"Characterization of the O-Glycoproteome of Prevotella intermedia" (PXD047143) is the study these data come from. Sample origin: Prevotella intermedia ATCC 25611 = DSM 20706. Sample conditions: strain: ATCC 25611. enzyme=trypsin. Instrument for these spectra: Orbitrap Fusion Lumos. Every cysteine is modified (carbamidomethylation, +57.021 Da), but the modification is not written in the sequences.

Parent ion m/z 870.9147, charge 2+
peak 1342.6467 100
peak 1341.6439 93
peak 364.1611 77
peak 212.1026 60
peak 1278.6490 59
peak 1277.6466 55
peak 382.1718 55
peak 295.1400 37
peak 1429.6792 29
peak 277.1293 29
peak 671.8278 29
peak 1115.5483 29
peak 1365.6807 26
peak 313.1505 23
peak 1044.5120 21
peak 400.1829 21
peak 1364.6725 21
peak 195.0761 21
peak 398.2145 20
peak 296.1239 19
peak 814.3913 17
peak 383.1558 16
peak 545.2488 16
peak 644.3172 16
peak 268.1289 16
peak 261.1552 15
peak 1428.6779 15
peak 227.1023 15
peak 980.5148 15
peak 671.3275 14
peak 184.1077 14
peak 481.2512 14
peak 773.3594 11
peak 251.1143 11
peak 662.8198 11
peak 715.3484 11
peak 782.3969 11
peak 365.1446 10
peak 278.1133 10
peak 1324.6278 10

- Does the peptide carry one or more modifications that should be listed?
  Yes, this peptide carries oxidation on M13.

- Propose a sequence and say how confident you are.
  NPTSPEAGTLEVM[+15.9949]HNK [firm, 99%]

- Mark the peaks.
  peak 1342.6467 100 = y12 iso1
peak 1341.6439 93 = y12
peak 364.1611 77 = ?
peak 212.1026 60 = b2
peak 1278.6490 59 = y12-CH4SO iso1
peak 1277.6466 55 = y12-CH4SO
peak 382.1718 55 = b4-H2O
peak 295.1400 37 = b3-H2O
peak 1429.6792 29 = ?
peak 277.1293 29 = ?
peak 671.8278 29 = ?
peak 1115.5483 29 = y10
peak 1365.6807 26 = y13-CH4SO iso1
peak 313.1505 23 = b3
peak 1044.5120 21 = y9
peak 400.1829 21 = b4
peak 1364.6725 21 = y13-CH4SO
peak 195.0761 21 = b2-NH3
peak 398.2145 20 = y3
peak 296.1239 19 = b3-NH3
peak 814.3913 17 = ?
peak 383.1558 16 = b4-NH3
peak 545.2488 16 = y4
peak 644.3172 16 = y5
peak 268.1289 16 = ?
peak 261.1552 15 = y2
peak 1428.6779 15 = y13
peak 227.1023 15 = int. PE
peak 980.5148 15 = y9-CH4SO
peak 671.3275 14 = y12²⁺
peak 184.1077 14 = a2
peak 481.2512 14 = y4-CH4SO
peak 773.3594 11 = y6
peak 251.1143 11 = ?
peak 662.8198 11 = ?
peak 715.3484 11 = ?
peak 782.3969 11 = ?
peak 365.1446 10 = ?
peak 278.1133 10 = ?
peak 1324.6278 10 = y12-NH3

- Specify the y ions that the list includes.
  y2, y3, y4, y5, y6, y9, y10, y12 and y13.

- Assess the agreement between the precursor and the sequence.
  With a calculated m/z of 870.9147, the error comes to 0.0 ppm.

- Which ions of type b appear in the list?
  b2, b3 and b4.

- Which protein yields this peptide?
  Secretion protein (CTM53_06745, A0AAJ3RT95), residues 357 to 372 (shared; other genes: 13).